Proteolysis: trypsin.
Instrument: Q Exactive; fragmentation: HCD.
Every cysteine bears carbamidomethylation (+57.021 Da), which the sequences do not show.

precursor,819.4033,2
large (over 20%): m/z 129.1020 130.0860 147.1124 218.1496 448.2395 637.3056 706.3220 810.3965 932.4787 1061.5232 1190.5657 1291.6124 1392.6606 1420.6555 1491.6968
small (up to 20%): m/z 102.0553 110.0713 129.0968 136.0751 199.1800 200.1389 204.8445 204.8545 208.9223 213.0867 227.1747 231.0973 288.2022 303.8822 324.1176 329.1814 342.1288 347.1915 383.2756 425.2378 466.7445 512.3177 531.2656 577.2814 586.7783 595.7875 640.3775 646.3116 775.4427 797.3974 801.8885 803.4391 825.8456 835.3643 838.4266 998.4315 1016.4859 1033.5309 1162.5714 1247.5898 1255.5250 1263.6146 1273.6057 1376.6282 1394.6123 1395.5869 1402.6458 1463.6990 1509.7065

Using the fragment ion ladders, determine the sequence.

From precursor m/z 819.4033 and charge 2+, the neutral mass comes to 1636.792 Da.

From a start of water plus a proton (19.018), the y ions read from the C-terminal end:
y1 147.1124: +128.0946 = K
y2 218.1496: +71.0372 = A
y3 347.1915: +129.0419 = E
y4 448.2395: +101.0480 = T
y5 577.2814: +129.0419 = E
y6 706.3220: +129.0406 = E
y7 835.3643: +129.0423 = E
y8 998.4315: +163.0672 = Y
y10 1255.5250: +257.0935 = a gap that may be C(+57.02) + P, or E + Q (this step gives no order)
Interval from the last y ion to the full peptide (MH+): 382.27 = a gap of unknown composition

The b ions, taken from the N-terminus, build up from a proton (1.007):
b2 227.1747: +226.1674 = perhaps L/I + L/I
b3 383.2756: +156.1009 = R
b4 512.3177: +129.0421 = E
b5 640.3775: +128.0598 = Q
b6 803.4391: +163.0616 = Y
b7 932.4787: +129.0396 = E
b8 1061.5232: +129.0445 = E
b9 1190.5657: +129.0425 = E
b10 1291.6124: +101.0467 = T
b11 1420.6555: +129.0431 = E
b12 1491.6968: +71.0413 = A
Gap between the last b ion and the whole peptide (MH+, less water): 128.09 = K

Partial sequence: [gap 226.1674]REQYEEETEAK.

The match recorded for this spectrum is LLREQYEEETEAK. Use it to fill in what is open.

LL accounts for the 226.1674 gap (calc. 226.168).
Its calculated mass is 1636.794 Da, and the precursor gives 1636.792.

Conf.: 99%
Fragment matches: Imm-E at 102.0553, y1-H2O at 129.1020, y1-NH3 at 130.0860, Imm-Y at 136.0751, y1 at 147.1124, a2 at 199.1800, y2-H2O at 200.1389, internal ET-H2O at 213.0867, y2 at 218.1496, b2 at 227.1747, internal ET at 231.0973, y3-H2O at 329.1814, y3 at 347.1915, b3 at 383.2756, y4 at 448.2395, b7++ at 466.7445, b4 at 512.3177, b8++ at 531.2656, y5 at 577.2814, b9-H2O++ at 586.7783, b9++ at 595.7875, b10-H2O++ at 637.3056, b5 at 640.3775, b10++ at 646.3116, y6 at 706.3220, a6 at 775.4427, b6 at 803.4391, p-H2O++ at 810.3965, y7 at 835.3643, b7 at 932.4787, y8 at 998.4315, a8 at 1033.5309, b8 at 1061.5232, a9 at 1162.5714, b9 at 1190.5657, y10 at 1255.5250, a10 at 1263.6146, b10-H2O at 1273.6057, b10 at 1291.6124, a11 at 1392.6606, y11-NH3 at 1394.6123, b11-H2O at 1402.6458, b11 at 1420.6555, a12 at 1463.6990, b12 at 1491.6968